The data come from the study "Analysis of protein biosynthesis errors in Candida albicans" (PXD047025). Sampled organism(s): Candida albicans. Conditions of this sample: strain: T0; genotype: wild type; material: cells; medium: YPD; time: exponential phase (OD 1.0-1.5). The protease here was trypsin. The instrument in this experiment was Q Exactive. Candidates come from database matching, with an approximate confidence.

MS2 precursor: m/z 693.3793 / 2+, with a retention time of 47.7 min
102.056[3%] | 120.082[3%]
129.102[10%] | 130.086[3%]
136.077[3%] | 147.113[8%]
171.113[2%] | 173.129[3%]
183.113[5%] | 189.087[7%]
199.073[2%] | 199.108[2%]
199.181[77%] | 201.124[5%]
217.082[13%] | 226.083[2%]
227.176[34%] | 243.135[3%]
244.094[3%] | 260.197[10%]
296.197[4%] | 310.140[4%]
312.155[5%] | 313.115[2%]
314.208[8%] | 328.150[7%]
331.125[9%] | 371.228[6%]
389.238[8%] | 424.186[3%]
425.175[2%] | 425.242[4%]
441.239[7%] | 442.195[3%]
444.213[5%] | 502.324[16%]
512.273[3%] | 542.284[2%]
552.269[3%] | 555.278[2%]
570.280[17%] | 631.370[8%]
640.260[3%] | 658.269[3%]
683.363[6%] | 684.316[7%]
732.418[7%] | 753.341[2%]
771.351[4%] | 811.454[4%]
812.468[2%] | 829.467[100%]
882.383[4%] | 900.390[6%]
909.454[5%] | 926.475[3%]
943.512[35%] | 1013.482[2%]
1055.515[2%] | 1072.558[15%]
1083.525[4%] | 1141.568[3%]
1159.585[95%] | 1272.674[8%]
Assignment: ILSENPTELELK - confident
PTMs: none
Formula: C61H104N14O22
Calculated mass: 1384.7450 Da
Matched intensity: 89%
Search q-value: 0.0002
Protein match: Small ribosomal subunit protein eS7 (RPS7A, Q5AJ93)
Protein positions: 5-16
Taxon: Candida albicans
Precursor neutral mass: 1384.744 Da
Peak assignments:
102.056[3%] (imm. E) | 120.082[3%] (?)
129.102[10%] (y1-H2O) | 130.086[3%] (y1-NH3)
136.077[3%] (?) | 147.113[8%] (y1)
171.113[2%] (int(PT-CO)) | 173.129[3%] (int(LS-CO))
183.113[5%] (int(LS-H2O)) | 189.087[7%] (int(SE-CO))
199.073[2%] (int(SE-H2O)) | 199.108[2%] (int(PT))
199.181[77%] (a2) | 201.124[5%] (int(LS))
217.082[13%] (int(SE)) | 226.083[2%] (int(EN-H2O))
227.176[34%] (b2) | 243.135[3%] (int(EL))
244.094[3%] (int(EN)) | 260.197[10%] (y2)
296.197[4%] (b3-H2O) | 310.140[4%] (int(PTE-H2O))
312.155[5%] (?) | 313.115[2%] (int(SEN-H2O))
314.208[8%] (b3) | 328.150[7%] (int(PTE))
331.125[9%] (int(SEN)) | 371.228[6%] (y3-H2O)
389.238[8%] (y3) | 424.186[3%] (?)
425.175[2%] (?) | 425.242[4%] (b4-H2O)
441.239[7%] (int(PTEL)) | 442.195[3%] (int(ENPT))
444.213[5%] (int(LSEN)) | 502.324[16%] (y4)
512.273[3%] (?) | 542.284[2%] (?)
552.269[3%] (?) | 555.278[2%] (?)
570.280[17%] (int(PTELE)) | 631.370[8%] (y5)
640.260[3%] (?) | 658.269[3%] (?)
683.363[6%] (int(PTELEL)) | 684.316[7%] (?)
732.418[7%] (y6) | 753.341[2%] (?)
771.351[4%] (?) | 811.454[4%] (y7-H2O)
812.468[2%] (?) | 829.467[100%] (y7)
882.383[4%] (?) | 900.390[6%] (?)
909.454[5%] (?) | 926.475[3%] (y8-NH3)
943.512[35%] (y8) | 1013.482[2%] (?)
1055.515[2%] (?) | 1072.558[15%] (y9)
1083.525[4%] (?) | 1141.568[3%] (y10-H2O)
1159.585[95%] (y10) | 1272.674[8%] (y11)